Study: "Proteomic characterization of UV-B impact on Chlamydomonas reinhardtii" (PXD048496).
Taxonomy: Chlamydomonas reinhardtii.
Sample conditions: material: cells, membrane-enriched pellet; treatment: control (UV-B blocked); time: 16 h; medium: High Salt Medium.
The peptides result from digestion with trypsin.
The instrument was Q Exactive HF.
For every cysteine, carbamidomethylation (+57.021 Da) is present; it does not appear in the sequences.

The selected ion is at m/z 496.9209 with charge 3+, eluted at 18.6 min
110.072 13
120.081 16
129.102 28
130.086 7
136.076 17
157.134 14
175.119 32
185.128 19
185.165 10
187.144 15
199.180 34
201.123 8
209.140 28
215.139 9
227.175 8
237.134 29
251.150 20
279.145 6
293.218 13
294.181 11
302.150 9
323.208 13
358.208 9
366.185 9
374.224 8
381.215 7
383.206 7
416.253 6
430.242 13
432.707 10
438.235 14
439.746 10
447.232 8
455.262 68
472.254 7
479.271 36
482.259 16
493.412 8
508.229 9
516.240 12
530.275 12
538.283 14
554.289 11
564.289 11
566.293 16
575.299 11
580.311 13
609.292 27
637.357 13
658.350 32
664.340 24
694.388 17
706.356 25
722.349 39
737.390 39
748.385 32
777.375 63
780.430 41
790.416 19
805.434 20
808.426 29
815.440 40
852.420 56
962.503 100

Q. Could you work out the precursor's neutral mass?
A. 1487.741 Da, obtained as 3 × (m/z − 1.00728).

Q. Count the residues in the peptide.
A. 13 residues in total.

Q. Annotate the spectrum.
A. y7 (852.420) | y6 (737.390) | b2 (237.134) | a2 (209.140) | y1-H2O (129.102) | y5 (609.292) | F immonium (120.081) | b5 (538.283) | b6 (637.357) | H immonium (110.072) | y2 (294.181) | y1-NH3 (130.086)

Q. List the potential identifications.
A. HVPGFVDKADEFK [0.99]